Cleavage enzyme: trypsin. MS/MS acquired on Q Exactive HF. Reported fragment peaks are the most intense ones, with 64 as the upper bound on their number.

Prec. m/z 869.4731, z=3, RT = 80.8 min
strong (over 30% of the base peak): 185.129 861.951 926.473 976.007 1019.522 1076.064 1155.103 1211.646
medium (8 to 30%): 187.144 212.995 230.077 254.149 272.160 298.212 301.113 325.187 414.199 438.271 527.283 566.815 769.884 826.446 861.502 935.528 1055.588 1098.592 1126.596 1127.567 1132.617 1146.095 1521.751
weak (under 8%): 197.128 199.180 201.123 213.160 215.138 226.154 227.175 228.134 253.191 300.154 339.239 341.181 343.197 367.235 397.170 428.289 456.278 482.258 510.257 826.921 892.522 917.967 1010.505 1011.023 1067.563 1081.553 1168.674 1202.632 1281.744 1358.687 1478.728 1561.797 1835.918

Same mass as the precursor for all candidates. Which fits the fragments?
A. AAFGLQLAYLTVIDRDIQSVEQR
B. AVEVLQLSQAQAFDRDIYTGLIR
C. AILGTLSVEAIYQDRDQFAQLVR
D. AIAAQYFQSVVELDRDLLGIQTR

Candidate C: AILGTLSVEAIYQDRDQFAQLVR. Counting the matched b and y ions gives 1 for A, 1 for B, 17 for C and 2 for D.

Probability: 0.99
Peak labels: 861.50 (y7), 1132.62 (y9), 566.82 (y9++), 769.88 (y12++), 826.45 (y13++), 861.95 (y14++), 926.47 (y15++), 976.01 (y16++), 1019.52 (y17++), 1076.06 (y18++), 1126.60 (y19++), 1155.10 (y20++), 1211.65 (y21++), 185.13 (b2), 298.21 (b3), 456.28 (b5), 1011.02 (b18++), 1358.69 (y11-NH3), 1521.75 (y12-NH3), 917.97 (y15-NH3++), 1010.51 (y17-H2O++), 1067.56 (y18-NH3++), 1146.10 (y20-H2O++), 1202.63 (y21-H2O++), 438.27 (b5-H2O), 428.29 (a5), 187.14 (internal TL-CO), 197.13 (internal TL-H2O), 199.18 (internal IL-CO), 201.12 (internal LS), 213.16 (internal LV), 215.14 (internal TL), 227.18 (internal IL), 254.15 (internal LGT-H2O), 272.16 (internal LGT), 300.15 (internal VEA)